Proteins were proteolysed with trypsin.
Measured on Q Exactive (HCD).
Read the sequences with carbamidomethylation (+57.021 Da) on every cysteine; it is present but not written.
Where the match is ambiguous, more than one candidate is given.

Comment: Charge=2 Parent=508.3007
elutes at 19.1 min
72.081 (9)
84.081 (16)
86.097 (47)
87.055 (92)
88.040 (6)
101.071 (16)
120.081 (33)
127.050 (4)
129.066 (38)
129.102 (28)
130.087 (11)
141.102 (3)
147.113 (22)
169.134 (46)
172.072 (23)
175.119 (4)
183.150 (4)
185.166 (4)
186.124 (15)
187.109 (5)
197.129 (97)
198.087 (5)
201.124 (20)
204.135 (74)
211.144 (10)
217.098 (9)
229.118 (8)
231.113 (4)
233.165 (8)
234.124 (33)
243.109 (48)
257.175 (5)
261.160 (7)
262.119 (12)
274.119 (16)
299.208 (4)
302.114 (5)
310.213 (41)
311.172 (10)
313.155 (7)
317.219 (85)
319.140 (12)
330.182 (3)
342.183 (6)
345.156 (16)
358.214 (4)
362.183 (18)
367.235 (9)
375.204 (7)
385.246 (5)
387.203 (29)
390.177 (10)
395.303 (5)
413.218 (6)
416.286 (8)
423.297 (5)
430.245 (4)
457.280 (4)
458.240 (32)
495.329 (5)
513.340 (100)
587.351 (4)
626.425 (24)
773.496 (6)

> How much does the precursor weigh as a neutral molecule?
1014.587 Da, calculated as (m/z − 1.00728) × 2.

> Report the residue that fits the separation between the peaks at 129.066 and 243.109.
A gap of 114.043 fits asparagine (N), residue mass 114.043.

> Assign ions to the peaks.
m/z 72.081: V immonium
m/z 84.081: K-NH3 immonium
m/z 86.097: L/I immonium
m/z 87.055: N immonium
m/z 101.071: a2
m/z 120.081: F immonium
m/z 129.066: b2
m/z 129.102: y1-H2O
m/z 130.087: y1-NH3
m/z 147.113: y1
m/z 169.134: PV-CO internal
m/z 172.072: GN internal
m/z 183.150: LP-CO internal
m/z 186.124: y2-H2O
m/z 187.109: y2-NH3
m/z 197.129: PV internal
m/z 204.135: y2
m/z 211.144: LP internal
m/z 233.165: FL-CO internal
m/z 234.124: NF-CO internal
m/z 243.109: b3
m/z 257.175: y5 2+
m/z 261.160: FL internal
m/z 262.119: NF internal
m/z 299.208: y3-H2O
m/z 310.213: LPV internal
m/z 317.219: y3
m/z 319.140: GNF internal
m/z 358.214: FLP internal
m/z 362.183: a4
m/z 367.235: PVIG internal
m/z 375.204: NFL internal
m/z 390.177: b4
m/z 416.286: y4
m/z 423.297: LPVI internal
m/z 457.280: FLPV internal
m/z 513.340: y5
m/z 626.425: y6
m/z 773.496: y7

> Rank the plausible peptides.
AGNFLPVIGK (0.99)

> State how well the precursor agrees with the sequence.
Calculated m/z 508.3004 implies an error of +0.6 ppm.

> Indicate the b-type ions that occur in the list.
b2, b3 and b4.